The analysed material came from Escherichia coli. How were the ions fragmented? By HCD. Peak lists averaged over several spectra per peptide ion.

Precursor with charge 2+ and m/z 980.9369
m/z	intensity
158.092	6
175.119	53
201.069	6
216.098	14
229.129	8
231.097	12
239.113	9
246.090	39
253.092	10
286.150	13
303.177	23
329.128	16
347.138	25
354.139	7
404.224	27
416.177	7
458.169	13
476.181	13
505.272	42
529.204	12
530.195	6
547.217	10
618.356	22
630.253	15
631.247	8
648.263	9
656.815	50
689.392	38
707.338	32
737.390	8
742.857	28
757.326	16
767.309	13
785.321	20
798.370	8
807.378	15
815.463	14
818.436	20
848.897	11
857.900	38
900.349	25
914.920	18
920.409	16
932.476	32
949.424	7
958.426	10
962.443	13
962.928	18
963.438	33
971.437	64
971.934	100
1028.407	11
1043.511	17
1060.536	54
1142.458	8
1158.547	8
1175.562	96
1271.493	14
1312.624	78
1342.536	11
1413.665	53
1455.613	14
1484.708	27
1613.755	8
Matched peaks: 971.934 precursor-18(2+), 1175.562 y11, 1312.624 y12, 1060.536 y10, 1413.665 y13, 175.119 y1, 656.815 y12(2+), 505.272 y5, 689.392 y7, 857.900 y16(2+), 932.476 y9, 707.338 y13(2+), 742.857 y14(2+), 404.224 y4, 1484.708 y14, 303.177 y3, 618.356 y6, 818.436 y8, 1043.511 y10-17, 807.378 y15(2+), 286.150 y3-17, 231.097 internal-TE, 848.897 y16-18(2+), 253.092 internal-HD, 239.113 internal-TH, 1613.755 y15, 229.129 y2-17, 798.370 y15-18(2+), 1158.547 y11-17, 354.139 internal-THD, 530.195 b5-18, 158.092 y1-17
ID: MN(deam)TEATHDQNEALTTGAR
Estimated probability: 99%
Monoisotopic mass: 1959.8592 Da | Bonds covered: 15 of 17 | Taxon: Escherichia coli